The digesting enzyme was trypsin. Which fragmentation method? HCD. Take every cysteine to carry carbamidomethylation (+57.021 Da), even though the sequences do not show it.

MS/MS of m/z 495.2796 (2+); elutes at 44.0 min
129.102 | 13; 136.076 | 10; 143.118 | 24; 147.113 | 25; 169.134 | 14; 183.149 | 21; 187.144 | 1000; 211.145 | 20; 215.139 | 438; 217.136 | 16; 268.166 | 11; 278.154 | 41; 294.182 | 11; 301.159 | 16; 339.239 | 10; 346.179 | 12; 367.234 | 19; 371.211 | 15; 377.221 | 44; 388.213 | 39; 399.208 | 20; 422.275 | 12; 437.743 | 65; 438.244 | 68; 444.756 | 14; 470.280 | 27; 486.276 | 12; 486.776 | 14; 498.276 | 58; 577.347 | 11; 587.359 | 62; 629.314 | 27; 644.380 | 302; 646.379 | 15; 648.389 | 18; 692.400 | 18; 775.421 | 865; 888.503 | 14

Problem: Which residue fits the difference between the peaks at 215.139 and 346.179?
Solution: A gap of 131.040 fits methionine (M), residue mass 131.040.

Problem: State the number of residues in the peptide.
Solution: A total of 9 residues.

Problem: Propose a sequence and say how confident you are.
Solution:
  TLMGPIVMK - high, 99%

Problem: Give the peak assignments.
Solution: 147.113 -> y1, 278.154 -> y2, 377.221 -> y3, 587.359 -> y5, 294.182 -> y5 2+, 644.380 -> y6, 775.421 -> y7, 388.213 -> y7 2+, 888.503 -> y8, 444.756 -> y8 2+, 215.139 -> b2, 346.179 -> b3, 129.102 -> y1-H2O, 187.144 -> a2, 486.276 -> p-H2O 2+, 183.149 -> internal PI-CO, 211.145 -> internal PI, 268.166 -> internal GPI, 367.234 -> internal GPIV, 399.208 -> internal LMGP, 486.776 -> p-H2O 2+ isotope